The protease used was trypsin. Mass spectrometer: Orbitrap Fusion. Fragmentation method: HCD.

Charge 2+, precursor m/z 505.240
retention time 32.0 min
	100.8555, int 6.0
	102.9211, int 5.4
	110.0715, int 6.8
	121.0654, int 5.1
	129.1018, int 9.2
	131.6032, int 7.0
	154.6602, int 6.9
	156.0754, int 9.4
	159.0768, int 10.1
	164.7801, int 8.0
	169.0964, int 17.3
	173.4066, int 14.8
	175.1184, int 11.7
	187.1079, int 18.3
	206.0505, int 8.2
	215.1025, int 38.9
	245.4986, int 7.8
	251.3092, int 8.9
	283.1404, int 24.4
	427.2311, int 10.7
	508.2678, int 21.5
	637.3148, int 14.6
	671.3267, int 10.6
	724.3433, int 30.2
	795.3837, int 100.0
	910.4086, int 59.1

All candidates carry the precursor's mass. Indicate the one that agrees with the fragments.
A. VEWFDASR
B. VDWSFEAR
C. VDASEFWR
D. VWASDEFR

C, VDASEFWR. Matching b and y ions: 2 for A, 4 for B, 7 for C and 2 for D.

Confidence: 99%
Fragment matches:
m/z 175.12: y1
m/z 508.27: y3
m/z 637.31: y4
m/z 724.34: y5
m/z 795.38: y6
m/z 910.41: y7
m/z 215.10: b2
m/z 187.11: a2
m/z 159.08: internal AS